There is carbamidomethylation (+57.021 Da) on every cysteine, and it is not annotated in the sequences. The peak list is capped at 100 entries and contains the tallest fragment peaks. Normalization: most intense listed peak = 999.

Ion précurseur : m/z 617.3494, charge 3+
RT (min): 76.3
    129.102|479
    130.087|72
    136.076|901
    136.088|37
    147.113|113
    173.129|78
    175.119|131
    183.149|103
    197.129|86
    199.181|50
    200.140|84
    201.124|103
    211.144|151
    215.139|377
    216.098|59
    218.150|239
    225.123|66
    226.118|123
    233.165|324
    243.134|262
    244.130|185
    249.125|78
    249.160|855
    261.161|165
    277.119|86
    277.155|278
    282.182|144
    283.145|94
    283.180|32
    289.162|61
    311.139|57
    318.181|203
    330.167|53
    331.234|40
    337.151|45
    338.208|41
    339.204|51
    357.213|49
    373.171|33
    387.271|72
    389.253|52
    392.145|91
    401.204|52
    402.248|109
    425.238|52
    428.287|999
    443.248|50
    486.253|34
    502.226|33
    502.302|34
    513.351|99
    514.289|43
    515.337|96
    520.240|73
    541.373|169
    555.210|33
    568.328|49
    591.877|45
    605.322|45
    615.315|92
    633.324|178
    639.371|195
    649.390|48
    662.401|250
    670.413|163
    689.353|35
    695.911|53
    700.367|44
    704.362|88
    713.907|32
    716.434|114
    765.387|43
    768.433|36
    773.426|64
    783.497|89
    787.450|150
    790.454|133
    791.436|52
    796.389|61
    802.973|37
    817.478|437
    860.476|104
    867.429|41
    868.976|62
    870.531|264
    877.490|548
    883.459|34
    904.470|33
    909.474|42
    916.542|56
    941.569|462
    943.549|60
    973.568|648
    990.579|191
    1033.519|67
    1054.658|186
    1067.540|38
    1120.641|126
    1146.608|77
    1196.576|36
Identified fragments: y4 428.287; immonium Y 136.076; a2 249.160; y1-H2O 129.102; y9 941.569; b2 277.155; y8 870.531; y2 218.150; y10 1054.658; y5 541.373; y6 670.413; y14 2+ 787.450; int(PLA) 282.182; y1 147.113; y2-NH3 201.124; int(FED) 392.145; y7 783.497; y2-H2O 200.140; int(FEDK) 520.240; y1-NH3 130.087; y15 2+ 868.976; b6 796.389; int(SLE) 330.167; int(ASLE) 401.204; int(SLEI) 443.248; int(DKI) 357.213; y12 2+ 649.390; y11 2+ 591.877; b7 909.474; y3 331.234; b9 1067.540; int(EDKI) 486.253; int(YFED) 555.210; int(EDK) 373.171; y13 2+ 713.907
Best candidate: IYFEDKIASLEIPLAK, probability 0.99
Mods: none
Elemental formula: C88H140N18O25
Precursor error: +1.4 ppm
Cleavages seen: 15 of 15
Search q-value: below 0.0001
Species: Mus musculus
Likely interfering peptide: IFGVTTLDIVR, charge 2, m/z 617.36; its peaks: y1 175.119; b2 261.161; b3 318.181; y3 387.271; y4 502.302; y6 716.434; y7 817.478; y8 916.542; y9 973.568; y10 1120.641

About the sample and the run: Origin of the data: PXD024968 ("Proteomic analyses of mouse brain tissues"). The analysed material came from Mus musculus. Protease for the digest: trypsin. Acquisition: HCD on Q Exactive HF.